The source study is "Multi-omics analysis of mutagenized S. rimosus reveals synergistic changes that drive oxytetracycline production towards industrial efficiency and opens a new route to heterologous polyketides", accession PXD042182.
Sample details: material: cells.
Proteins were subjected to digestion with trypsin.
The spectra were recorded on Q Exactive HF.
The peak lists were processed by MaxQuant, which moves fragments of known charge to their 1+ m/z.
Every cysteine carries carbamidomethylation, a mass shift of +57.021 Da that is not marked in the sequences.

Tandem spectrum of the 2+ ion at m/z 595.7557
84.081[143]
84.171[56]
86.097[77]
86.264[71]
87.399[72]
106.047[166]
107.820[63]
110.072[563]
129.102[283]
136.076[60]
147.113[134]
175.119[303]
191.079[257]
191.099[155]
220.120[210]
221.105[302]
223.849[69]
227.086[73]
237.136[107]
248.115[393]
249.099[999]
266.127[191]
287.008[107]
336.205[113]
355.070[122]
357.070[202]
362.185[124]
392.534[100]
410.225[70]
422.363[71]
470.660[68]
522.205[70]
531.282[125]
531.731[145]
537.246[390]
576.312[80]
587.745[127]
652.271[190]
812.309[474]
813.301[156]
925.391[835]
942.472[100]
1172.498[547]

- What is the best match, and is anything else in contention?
  QHLCDTCTR 0.99

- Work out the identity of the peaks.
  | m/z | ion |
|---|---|
| 249.099 | b2-NH3 |
| 925.391 | y7 |
| 110.072 | H immonium |
| 812.309 | y6 |
| 248.115 | b2-H2O |
| 537.246 | y4 |
| 175.119 | y1 |
| 266.127 | b2 |
| 652.271 | y5 |
| 531.731 | y8²⁺ |
| 362.185 | b3-NH3 |
| 86.097 | L/I immonium |
| 522.205 | b4-NH3 |

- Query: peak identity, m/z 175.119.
  mz=175.119; ion=y1; description=the last residue (R), charge 1+

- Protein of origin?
  ClpX-type ZB domain-containing protein (SRIMR7_13555, A0ABY3YZM7), residues 42 to 50.